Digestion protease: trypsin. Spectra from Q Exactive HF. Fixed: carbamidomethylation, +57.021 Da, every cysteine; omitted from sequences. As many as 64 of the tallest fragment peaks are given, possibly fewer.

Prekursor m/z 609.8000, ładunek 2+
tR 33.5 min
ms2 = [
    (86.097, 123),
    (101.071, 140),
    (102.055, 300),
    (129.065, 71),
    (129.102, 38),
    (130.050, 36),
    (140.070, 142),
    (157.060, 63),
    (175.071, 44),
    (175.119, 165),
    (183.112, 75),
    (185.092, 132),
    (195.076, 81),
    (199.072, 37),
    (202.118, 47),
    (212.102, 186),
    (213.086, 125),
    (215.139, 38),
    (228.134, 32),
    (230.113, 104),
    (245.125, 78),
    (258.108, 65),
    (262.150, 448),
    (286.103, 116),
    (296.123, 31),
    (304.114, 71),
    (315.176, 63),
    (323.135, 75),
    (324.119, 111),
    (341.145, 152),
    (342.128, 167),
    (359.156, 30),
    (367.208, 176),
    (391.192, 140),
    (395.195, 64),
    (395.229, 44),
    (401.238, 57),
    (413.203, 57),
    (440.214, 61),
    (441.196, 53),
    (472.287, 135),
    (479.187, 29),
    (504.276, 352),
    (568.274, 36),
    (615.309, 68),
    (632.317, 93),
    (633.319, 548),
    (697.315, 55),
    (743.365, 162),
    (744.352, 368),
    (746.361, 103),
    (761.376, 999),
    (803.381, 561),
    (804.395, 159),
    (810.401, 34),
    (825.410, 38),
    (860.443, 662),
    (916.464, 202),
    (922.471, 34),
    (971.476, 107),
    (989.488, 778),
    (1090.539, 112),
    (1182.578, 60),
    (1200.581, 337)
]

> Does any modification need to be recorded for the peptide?
No.

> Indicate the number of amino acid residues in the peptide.
10 residues in total.

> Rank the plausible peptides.
QTEVQELESR
Estimated probability: 99%

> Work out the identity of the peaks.
175.119: y1; 262.150: y2; 391.192: y3; 504.276: y4; 633.319: y5; 761.376: y6; 860.443: y7; 989.488: y8; 1090.539: y9; 230.113: b2; 359.156: b3; 245.125: y2-NH3; 615.309: y5-H2O; 743.365: y6-H2O; 744.352: y6-NH3; 971.476: y8-H2O; 212.102: b2-H2O; 213.086: b2-NH3; 341.145: b3-H2O; 342.128: b3-NH3; 440.214: b4-H2O; 441.196: b4-NH3; 568.274: b5-H2O; 697.315: b6-H2O; 810.401: b7-H2O; 101.071: a1; 202.118: a2; 228.134: int VQ; 258.108: int QE; 86.097: immonium L/I; 102.055: immonium E
Apparently also in the isolation window: SSELGNCPSLR, 2+, precursor 610.29. Ions: 175.071: b2; 304.114: b3; 472.287: y4; 632.317: y5; 746.361: y6; 803.381: y7; 916.464: y8